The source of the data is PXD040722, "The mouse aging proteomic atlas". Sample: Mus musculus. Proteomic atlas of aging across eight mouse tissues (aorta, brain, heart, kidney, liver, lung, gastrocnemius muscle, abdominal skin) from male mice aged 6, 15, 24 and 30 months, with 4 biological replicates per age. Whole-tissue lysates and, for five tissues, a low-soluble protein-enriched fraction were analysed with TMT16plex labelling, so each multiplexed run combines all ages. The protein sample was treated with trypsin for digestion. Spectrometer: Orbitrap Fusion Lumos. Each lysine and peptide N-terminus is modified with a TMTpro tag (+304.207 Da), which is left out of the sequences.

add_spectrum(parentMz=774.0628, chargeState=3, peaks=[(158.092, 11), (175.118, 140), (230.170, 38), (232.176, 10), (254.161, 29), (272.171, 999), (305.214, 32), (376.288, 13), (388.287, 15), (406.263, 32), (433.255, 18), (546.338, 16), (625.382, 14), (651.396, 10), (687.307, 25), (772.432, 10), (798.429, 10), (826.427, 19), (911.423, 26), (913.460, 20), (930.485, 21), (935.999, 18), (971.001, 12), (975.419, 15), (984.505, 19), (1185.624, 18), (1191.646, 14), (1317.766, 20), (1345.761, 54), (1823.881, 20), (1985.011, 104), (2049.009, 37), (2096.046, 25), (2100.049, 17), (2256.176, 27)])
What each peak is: 175.118 y1; 272.171 y2; 975.419 y8; 406.263 b1; 826.427 b4; 913.460 b5; 1345.761 b6; 772.432 b8 2+; 2049.009 b12; 158.092 y1-NH3; 254.161 y2-H2O; 911.423 y8-CH4SO; 1985.011 b12-CH4SO; 798.429 a4; 1317.766 a6; 305.214 whole tag
ID: TTTW(diox)SKPTM(ox)QDDPR
Assignment confidence: likely, 75%
Precursor neutral mass: 2319.167 Da